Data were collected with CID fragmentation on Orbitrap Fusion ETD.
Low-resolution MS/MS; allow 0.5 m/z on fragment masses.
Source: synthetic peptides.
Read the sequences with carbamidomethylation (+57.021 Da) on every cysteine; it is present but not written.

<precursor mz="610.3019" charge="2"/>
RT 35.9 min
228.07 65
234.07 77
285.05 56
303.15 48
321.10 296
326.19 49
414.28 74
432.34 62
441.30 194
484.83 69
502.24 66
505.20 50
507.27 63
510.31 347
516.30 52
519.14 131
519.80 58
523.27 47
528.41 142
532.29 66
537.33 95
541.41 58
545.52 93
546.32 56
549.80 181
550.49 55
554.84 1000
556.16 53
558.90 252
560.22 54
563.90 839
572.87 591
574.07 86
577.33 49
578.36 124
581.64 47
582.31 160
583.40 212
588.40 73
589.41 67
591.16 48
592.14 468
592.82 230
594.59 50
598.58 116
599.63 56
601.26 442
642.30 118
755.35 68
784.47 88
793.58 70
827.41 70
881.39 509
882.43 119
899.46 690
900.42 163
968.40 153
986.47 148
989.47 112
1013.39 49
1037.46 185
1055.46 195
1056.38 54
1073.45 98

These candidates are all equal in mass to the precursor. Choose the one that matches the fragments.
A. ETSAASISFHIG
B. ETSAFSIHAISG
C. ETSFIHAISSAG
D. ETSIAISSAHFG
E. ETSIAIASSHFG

Choice C (ETSFIHAISSAG).

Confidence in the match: near certain
Ions assigned: {"234.07": "y3", "303.15": "y4-H2O", "321.10": "y4", "505.20": "y6", "560.22": "b5-H2O", "572.87": "b11^2+", "578.36": "b5", "601.26": "p-H2O^2+", "642.30": "y7", "755.35": "y8", "881.39": "b8-H2O", "882.43": "b8-H2O M+1", "899.46": "b8", "900.42": "b8 M+1", "968.40": "b9-H2O", "986.47": "b9", "989.47": "y10", "1055.46": "b10-H2O", "1056.38": "b10-H2O M+1", "1073.45": "b10"}